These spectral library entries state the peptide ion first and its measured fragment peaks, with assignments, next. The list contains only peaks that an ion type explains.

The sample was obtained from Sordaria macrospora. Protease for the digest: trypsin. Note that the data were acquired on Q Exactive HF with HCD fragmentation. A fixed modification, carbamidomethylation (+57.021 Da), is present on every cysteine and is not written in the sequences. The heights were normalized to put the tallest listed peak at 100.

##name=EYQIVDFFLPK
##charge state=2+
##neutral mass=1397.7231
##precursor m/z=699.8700
m/e | RelativeIntensity [%] | assignment
--- | --- | ---
101.072 | 49 | imm Q
120.082 | 25 | imm F
129.103 | 13 | y1-18
130.087 | 4 | y1-17
136.076 | 43 | imm Y
147.113 | 14 | y1
211.145 | 3 | internal-LP
226.155 | 14 | y2-18
244.166 | 100 | y2
263.103 | 12 | internal-DF
265.119 | 49 | a2
275.103 | 34 | b2-18
292.131 | 20 | internal-YQ
295.142 | 4 | internal-FF
328.188 | 5 | internal-IVD
357.250 | 15 | y3
362.171 | 19 | internal-VDF
403.162 | 61 | b3-18
410.170 | 23 | internal-DFF
421.172 | 15 | b3
475.257 | 6 | internal-IVDF
504.320 | 6 | y4
523.255 | 12 | internal-DFFL
651.388 | 13 | y5
766.408 | 21 | y6
865.486 | 29 | y7
978.558 | 10 | y8
1106.622 | 5 | y9
END
Chance of being right: 99%

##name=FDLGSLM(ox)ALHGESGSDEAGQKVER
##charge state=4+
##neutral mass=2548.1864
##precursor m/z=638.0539
m/e | RelativeIntensity [%] | assignment
--- | --- | ---
175.119 | 35 | y1
183.076 | 6 | internal-EA-18
195.088 | 7 | internal-HG
201.088 | 8 | internal-EA
201.124 | 56 | internal-SL
219.080 | 9 | internal-M(ox)A
229.118 | 12 | internal-DL
235.108 | 88 | a2
240.135 | 26 | internal-LGS-18
245.076 | 13 | internal-DE
258.145 | 11 | internal-LGS
263.103 | 100 | b2
304.162 | 13 | y2
332.165 | 7 | internal-LM(ox)A
394.218 | 6 | y7^2
403.230 | 27 | y3
531.325 | 28 | y4
659.375 | 8 | y5
716.405 | 53 | y6
787.436 | 37 | y7
793.361 | 9 | y15^2
916.491 | 13 | y8
1262.587 | 9 | y12
1448.651 | 25 | y14
END
Chance of being right: 99%

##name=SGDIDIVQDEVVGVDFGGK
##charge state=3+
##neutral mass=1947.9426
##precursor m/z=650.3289
m/e | RelativeIntensity [%] | assignment
--- | --- | ---
147.113 | 9 | y1
201.123 | 15 | internal-DI-28
228.134 | 10 | internal-VQ
229.118 | 12 | internal-DI
245.075 | 11 | internal-DE
260.088 | 14 | b3
261.155 | 31 | y3
408.223 | 41 | y4
470.187 | 11 | b5-18
488.197 | 33 | b5
523.247 | 32 | y5
601.276 | 16 | b6
679.338 | 100 | y7
778.408 | 59 | y8
END
Chance of being right: 90%

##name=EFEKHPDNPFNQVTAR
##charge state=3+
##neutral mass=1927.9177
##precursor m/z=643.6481
m/e | RelativeIntensity [%] | assignment
--- | --- | ---
175.119 | 37 | y1
213.087 | 10 | internal-PD
249.123 | 14 | a2
327.129 | 13 | internal-PDN
347.203 | 39 | y3
446.271 | 29 | y4
574.330 | 42 | y5
653.305 | 35 | b5-18
671.342 | 12 | y6-17
688.375 | 100 | y6
835.448 | 11 | y7
932.493 | 32 | y8
1046.537 | 11 | y9
END
Chance of being right: 99%

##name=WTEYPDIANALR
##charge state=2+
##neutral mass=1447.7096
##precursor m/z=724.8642
m/e | RelativeIntensity [%] | assignment
--- | --- | ---
136.076 | 21 | imm Y
159.092 | 53 | imm W
175.119 | 12 | y1
213.087 | 11 | internal-PD
231.098 | 5 | internal-TE
260.138 | 10 | a2
270.125 | 24 | b2-18
288.136 | 18 | b2
288.203 | 3 | y2
326.173 | 2 | internal-PDI
359.239 | 3 | y3
399.167 | 32 | b3-18
417.177 | 12 | b3
473.283 | 4 | y4
544.321 | 17 | y5
657.402 | 36 | y6
772.430 | 13 | y7
852.459 | 3 | y8-17
869.485 | 100 | y8
1032.558 | 25 | y9
1143.574 | 2 | y10-18
1161.592 | 30 | y10
1262.630 | 15 | y11
END
Chance of being right: 99%